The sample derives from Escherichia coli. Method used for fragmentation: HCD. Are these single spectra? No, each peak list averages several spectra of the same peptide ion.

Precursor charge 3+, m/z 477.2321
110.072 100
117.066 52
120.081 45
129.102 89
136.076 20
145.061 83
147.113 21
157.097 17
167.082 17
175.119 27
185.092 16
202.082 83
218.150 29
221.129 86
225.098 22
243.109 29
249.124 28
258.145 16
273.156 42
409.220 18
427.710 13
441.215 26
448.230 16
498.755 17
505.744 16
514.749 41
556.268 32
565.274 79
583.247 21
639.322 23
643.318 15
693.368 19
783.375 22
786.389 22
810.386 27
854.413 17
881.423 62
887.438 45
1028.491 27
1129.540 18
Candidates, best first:
1. SGGVTFAARPQDHS	99%
Chemical formula: C60H92N20O21 | Calculated monoisotopic mass: 1428.6746 Da | Backbone bonds with an ion: 8 of 13 | Source protein: Large ribosomal subunit protein uL4 (rplD, P60723) | Protein positions: 80-93 | Protein's organism: Escherichia coli | Order not fixed by the main ion series: S1-G2, A8-R9, P10-D12, H13-S14
Peak assignments: 110.07: immonium H; 117.07: a2; 120.08: immonium F; 129.10: internal-GV-CO; 145.06: b2; 157.10: internal-GV; 202.08: b3; 221.13: internal-TF-CO; 225.10: y2-H2O; 243.11: y2; 249.12: internal-TF; 258.15: internal-GVT; 441.22: y8^2; 505.74: y9-H2O^2; 514.75: y9^2; 556.27: y10-H2O^2; 565.27: y10^2; 583.25: y5; 643.32: y12^2; 810.39: y7; 881.42: y8; 1028.49: y9; 1129.54: y10